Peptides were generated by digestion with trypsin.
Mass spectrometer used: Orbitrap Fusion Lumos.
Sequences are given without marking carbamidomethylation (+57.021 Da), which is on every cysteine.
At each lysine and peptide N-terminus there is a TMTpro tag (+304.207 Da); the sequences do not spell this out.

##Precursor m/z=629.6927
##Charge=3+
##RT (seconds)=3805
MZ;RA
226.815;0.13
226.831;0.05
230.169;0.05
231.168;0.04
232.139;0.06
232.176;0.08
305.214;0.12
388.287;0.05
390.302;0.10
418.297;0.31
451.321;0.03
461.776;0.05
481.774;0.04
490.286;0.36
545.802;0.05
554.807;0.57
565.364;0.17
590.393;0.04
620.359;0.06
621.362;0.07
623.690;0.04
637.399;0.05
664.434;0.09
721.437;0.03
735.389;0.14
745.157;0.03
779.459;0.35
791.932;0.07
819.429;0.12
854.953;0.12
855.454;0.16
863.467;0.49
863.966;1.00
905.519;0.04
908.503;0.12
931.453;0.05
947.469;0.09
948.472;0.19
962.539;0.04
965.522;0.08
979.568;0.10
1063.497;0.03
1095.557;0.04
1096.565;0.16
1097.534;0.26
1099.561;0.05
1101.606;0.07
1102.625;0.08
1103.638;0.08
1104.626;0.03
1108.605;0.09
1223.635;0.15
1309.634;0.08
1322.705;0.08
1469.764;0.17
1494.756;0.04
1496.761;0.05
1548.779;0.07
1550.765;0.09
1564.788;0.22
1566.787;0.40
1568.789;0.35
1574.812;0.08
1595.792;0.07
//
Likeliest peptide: IFVDEGPSMKR [99%]
Chemical formula: C72[13C]14H141N17[15N]4O23S
Theoretical neutral mass: 1886.0581 Da
Share of listed intensity explained: 39%
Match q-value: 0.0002
Measured neutral mass: 1886.056 Da
Order taken from the database: P7-R11
Fragment ions: 305.214 = cleaved tag, 390.302 = a1, 418.297 = b1, 461.776 = y5++, 481.774 = y6-NH3++, 490.286 = y6++, 545.802 = y7-H2O++, 554.807 = y7++, 565.364 = b2, 590.393 = y2-NH3, 623.690 = p-H2O+++, 664.434 = b3, 721.437 = y3-NH3, 735.389 = y10++, 779.459 = b4, 905.519 = y5-NH3, 908.503 = b5, 962.539 = y6-NH3, 965.522 = b6, 979.568 = y6, 1108.605 = y7, 1223.635 = y8, 1322.705 = y9, 1469.764 = y10